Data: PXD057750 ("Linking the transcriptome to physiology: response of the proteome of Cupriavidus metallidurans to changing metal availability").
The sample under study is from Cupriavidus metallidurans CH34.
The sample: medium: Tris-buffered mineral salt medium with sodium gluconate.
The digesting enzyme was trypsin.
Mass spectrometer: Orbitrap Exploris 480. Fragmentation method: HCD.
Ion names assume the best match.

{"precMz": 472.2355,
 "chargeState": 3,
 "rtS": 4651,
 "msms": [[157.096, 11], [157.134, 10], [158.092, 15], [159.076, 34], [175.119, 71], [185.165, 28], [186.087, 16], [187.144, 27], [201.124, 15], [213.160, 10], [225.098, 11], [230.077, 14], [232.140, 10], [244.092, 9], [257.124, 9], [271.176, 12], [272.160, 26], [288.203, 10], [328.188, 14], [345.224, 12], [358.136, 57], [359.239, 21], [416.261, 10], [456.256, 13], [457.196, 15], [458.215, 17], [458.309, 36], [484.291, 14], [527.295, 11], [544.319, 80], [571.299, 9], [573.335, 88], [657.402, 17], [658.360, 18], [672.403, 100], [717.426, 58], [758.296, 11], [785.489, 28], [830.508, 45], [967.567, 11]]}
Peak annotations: 175.119 y1+ +R | 288.203 y2+ +L | 359.239 y3+ +A | 544.319 y5+ +AN | 657.402 y6+ +I | 230.077 b2+ +ND | 358.136 b3+ +Q | 758.296 b7+ | 158.092 y1-NH3+ | 271.176 y2-NH3+ | 456.256 y4-NH3+ | 527.295 y5-NH3+ | 257.124 int. ANA
ID: NDQVDADIANALR, almost certain, 99%
Calculated monoisotopic mass: 1413.6848 Da
Error: -0.1 ppm
Explained intensity: 33%
Source protein: Glutathione-binding protein GsiB (dppA1b, Q1LNI5)
Position in protein: 446-458
Species: Cupriavidus metallidurans
Likely interfering peptide: VGGFSHLSTLIQR, 3+, precursor 472.26. Ions: 157.096 b2+ | 416.261 y3+ | 717.426 y6+ | 830.508 y7+ | 967.567 y8+